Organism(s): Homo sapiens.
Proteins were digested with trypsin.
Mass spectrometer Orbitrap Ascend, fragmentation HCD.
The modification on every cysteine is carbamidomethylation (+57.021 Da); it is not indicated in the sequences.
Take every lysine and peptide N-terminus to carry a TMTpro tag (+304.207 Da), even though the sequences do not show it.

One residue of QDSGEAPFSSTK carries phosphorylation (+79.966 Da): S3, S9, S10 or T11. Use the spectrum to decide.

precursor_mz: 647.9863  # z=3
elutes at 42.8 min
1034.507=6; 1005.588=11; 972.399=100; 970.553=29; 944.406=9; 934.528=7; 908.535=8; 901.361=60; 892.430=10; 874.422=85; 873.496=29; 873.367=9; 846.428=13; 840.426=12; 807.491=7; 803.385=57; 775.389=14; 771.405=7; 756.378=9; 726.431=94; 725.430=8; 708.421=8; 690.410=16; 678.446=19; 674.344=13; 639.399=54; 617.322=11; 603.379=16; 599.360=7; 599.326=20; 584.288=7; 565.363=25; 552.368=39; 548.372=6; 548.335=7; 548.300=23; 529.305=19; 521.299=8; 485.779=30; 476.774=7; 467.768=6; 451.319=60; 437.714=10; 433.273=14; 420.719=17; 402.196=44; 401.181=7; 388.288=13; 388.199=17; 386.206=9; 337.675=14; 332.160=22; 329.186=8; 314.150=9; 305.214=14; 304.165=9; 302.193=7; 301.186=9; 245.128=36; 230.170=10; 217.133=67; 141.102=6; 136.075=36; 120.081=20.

Site: S3. Peptide: QDS[Phospho]GEAPFSSTK. Placement on S3 fits y4 at 726.431, b5 at 901.361 and b6 at 972.399; placement on S9 does not. With the modification on S3 there is a fit to y4 at 726.431, b5 at 901.361 and b6 at 972.399; with it on S10 there is not. ion(s): y4 at 726.431, b5 at 901.361 and b6 at 972.399 | fits: S3 | does not fit: T11.

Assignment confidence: 0.99
Fragment ions: b6 972.399 | y4 726.431 | b6-H3PO4 874.422 | internal-PF-CO 217.133 | y1 451.319 | b5 901.361 | b5-H3PO4 803.385 | y3 639.399 | y2 552.368 | internal-PF 245.128 | y6^2+ 485.779 | y5 873.496 | y6 970.553 | b2 548.300 | internal-PFS 332.160 | immonium F 120.081 | cleaved tag 305.214 | b1 433.273 | b4-H3PO4 674.344 | b3-H3PO4 617.322 | a6 944.406 | internal-PFS-H2O 314.150 | a5 873.367 | y4-H2O 708.421 | y7^2+ 521.299 | y6-H2O^2+ 476.774